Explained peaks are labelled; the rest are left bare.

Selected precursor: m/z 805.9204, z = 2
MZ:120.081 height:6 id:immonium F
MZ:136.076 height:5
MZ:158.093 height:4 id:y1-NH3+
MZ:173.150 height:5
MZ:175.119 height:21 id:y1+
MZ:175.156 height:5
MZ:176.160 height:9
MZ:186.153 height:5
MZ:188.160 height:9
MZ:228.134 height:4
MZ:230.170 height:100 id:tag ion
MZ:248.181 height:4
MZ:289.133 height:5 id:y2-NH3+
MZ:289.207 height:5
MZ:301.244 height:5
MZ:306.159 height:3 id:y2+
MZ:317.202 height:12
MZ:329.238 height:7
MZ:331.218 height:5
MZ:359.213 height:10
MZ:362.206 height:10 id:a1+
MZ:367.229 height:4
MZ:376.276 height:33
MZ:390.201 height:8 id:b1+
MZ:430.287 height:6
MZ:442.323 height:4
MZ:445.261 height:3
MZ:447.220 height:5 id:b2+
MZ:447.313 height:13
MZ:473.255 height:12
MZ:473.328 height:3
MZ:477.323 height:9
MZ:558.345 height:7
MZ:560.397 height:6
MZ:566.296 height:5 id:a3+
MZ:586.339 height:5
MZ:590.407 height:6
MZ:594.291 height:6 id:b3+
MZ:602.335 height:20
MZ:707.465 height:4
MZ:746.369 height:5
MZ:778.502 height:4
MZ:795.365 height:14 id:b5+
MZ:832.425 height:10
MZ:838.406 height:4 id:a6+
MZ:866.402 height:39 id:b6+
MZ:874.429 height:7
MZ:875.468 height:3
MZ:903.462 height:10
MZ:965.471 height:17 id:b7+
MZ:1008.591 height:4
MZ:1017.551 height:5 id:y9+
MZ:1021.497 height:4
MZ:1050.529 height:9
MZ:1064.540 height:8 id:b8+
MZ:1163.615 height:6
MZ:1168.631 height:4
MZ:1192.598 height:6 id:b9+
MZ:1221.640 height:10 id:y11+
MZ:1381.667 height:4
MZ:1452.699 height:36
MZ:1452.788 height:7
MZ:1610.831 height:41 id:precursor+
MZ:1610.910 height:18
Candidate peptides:
* (+229.16)-C(+57.02)GFSNAVVQIMR: 0.99
PTMs: a TMT 6/10/11-plex tag on the N-terminus and carbamidomethylation on C1
Elemental formula: C66[13C]4H116N19[15N]O19S2
Error: -0.6 ppm
Share of listed intensity explained: 47%
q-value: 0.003
Neutral mass: 1609.826 Da
Order not shown by the fragments: S4-N5

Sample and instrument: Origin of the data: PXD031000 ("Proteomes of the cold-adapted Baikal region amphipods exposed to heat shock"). Sample details: organism: Eulimnogammarus cyaneus; material: whole body; mixed conditions: heat shock (24.6 °C, 24 h), control 6 °C before and after exposition, pooled reference. The enzyme used for digestion was trypsin. Instrument for these spectra: Q Exactive. Multiply charged fragments may be listed at their singly charged m/z, since the data were charge-deconvoluted.